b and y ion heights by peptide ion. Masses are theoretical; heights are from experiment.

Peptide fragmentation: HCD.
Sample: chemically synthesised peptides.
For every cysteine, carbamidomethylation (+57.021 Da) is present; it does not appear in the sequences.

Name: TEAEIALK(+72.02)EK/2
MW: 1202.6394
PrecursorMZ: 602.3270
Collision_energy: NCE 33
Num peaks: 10
147.113 88 y1
231.098 92 b2
276.155 34 y2
302.135 27 b3
431.177 20 b4
476.271 100 y3
589.356 99 y4
660.393 60 y5
773.477 35 y6
973.556 65 y8

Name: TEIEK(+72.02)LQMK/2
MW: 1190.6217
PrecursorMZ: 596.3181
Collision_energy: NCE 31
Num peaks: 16
147.113 14 y1
231.098 100 b2
278.153 14 y2
344.182 8 b3
360.210 1 y5^2
406.212 15 y3
424.731 1 y6^2
473.224 3 b4
481.273 10 y7^2
519.296 24 y4
673.340 2 b5
719.412 41 y5
848.455 56 y6
914.483 1 b7
961.539 68 y7
1090.581 3 y8

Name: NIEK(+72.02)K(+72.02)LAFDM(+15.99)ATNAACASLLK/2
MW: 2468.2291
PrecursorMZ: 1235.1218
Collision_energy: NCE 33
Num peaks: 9
147.113 22 y1
228.134 100 b2
260.197 39 y2
357.177 73 b3
460.313 38 y4
557.293 94 b4
757.409 44 b5
1203.626 39 b9
1522.746 22 b12

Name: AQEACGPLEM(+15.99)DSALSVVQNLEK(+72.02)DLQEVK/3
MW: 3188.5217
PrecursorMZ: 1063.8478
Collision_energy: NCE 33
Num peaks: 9
147.113 100 y1
200.103 88 b2
246.181 36 y2
329.146 79 b3
375.224 38 y3
400.183 40 b4
503.282 42 y4
731.393 53 y6
1060.552 45 y8

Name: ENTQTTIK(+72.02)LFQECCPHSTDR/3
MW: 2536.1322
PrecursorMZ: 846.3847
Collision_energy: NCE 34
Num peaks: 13
175.119 43 y1
244.093 20 b2
290.146 9 y2
308.146 4 y5^2
345.140 13 b3
356.672 10 y6^2
391.194 22 y3
473.199 4 b4
478.226 53 y4
551.293 2 b9^2
615.284 18 y5
675.294 15 b6
712.337 100 y6

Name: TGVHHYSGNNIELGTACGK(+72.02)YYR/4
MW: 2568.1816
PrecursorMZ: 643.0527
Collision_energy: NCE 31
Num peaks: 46
159.076 9 b2
175.119 24 y1
251.126 4 y3^2
258.145 7 b3
338.182 28 y2
348.167 4 b6^2
351.184 6 y4^2
356.493 1 b10^3
379.695 8 y5^2
391.683 5 b7^2
394.188 1 b11^3
395.204 4 b4
420.193 2 b8^2
437.202 5 b12^3
474.897 2 b13^3
477.215 19 b9^2
495.229 1 y7^2
501.246 46 y3
527.587 1 b15^3
532.263 8 b5
534.236 100 b10^2
551.266 1 b16^3
574.264 3 y9^2
590.778 47 b11^2
655.300 97 b12^2
695.326 4 b6
701.362 16 y4
711.842 9 b13^2
740.352 13 b14^2
758.383 91 y5
771.355 3 y19^3
782.358 17 b7
790.876 5 b15^2
823.385 1 y21^3
826.395 2 b16^2
839.379 2 b8
918.414 1 y6
953.422 6 b9
1067.465 17 b10
1147.520 6 y9
1180.549 8 b11
1206.063 1 y20^2
1309.592 7 b12
1422.676 1 b13
1479.698 1 b14
1580.745 1 b15

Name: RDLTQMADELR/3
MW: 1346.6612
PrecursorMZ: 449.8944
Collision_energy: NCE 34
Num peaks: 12
175.119 65 y1
272.135 45 b2
288.203 54 y2
385.219 38 b3
417.246 52 y3
486.267 37 b4
532.273 78 y4
603.310 100 y5
614.326 98 b5
734.350 45 y6
745.366 16 b6
862.409 5 y7